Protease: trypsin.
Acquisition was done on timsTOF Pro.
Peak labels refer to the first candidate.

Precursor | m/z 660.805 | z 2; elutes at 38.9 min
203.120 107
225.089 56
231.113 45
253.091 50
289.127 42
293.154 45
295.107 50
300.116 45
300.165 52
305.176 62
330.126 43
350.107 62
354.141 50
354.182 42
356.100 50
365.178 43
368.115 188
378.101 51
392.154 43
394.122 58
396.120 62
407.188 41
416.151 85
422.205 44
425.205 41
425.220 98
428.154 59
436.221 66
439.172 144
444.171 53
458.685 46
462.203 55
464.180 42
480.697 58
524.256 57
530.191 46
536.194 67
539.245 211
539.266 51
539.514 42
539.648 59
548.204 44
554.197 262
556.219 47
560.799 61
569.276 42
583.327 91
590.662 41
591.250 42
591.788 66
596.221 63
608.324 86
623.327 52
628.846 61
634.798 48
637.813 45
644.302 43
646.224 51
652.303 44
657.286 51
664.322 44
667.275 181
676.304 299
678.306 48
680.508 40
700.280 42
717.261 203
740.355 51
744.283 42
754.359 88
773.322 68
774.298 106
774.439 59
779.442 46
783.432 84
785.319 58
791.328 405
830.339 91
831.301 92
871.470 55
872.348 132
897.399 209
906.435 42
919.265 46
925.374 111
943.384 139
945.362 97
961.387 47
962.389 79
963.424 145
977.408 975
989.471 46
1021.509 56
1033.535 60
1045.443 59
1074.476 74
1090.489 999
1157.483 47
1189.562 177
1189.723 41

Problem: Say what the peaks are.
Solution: 539.245 y4, 676.304 y5, 791.328 y6, 977.408 y7, 1090.489 y8, 1189.562 y9, 231.113 b2, 897.399 b7, 407.188 y3-NH3, 773.322 y6-H2O, 774.298 y6-NH3, 480.697 y7-NH3²⁺, 203.120 a2, 439.172 internal WDH, 554.197 internal WDHD

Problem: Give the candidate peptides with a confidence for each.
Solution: MVLWDHDYNK
Certainty: near certain

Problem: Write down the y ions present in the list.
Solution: y4, y5, y6, y7, y8 and y9.

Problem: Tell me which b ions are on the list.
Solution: b2 and b7.

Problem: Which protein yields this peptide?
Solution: EMAP like 2 (A0A8C7UDZ8, Oncorhynchus mykiss), residues 491 to 500; number of other genes with the same peptide: 16.